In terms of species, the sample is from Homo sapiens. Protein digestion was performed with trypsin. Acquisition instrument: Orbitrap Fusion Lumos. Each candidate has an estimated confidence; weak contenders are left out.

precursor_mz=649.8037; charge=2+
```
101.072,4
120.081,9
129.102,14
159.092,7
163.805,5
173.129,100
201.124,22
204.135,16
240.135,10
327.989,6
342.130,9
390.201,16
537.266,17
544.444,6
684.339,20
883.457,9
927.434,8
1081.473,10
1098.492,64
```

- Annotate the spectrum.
  204.135 y2 +GK, 390.201 y4 +GE, 537.266 y5 +F, 684.339 y6 +F, 927.434 y8 +NE, 1098.492 y10 +GN, 201.124 b2 +TV, 129.102 y1-H2O, 1081.473 y10-NH3, 240.135 b3-H2O, 173.129 a2, 120.081 imm F

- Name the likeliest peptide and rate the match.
  TVGNNEFFGEGK, 99%

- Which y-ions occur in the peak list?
  y2, y4, y5, y6, y8 and y10.

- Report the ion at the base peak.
  The signal at m/z 173.129 is annotated a2: the first 2 residues (TV), charge 1+, minus CO.

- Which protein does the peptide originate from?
  Double-stranded RNA-binding protein Staufen homolog 2 (STAU2, Q9NUL3), residues 151 to 162.

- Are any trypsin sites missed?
  The peptide contains none.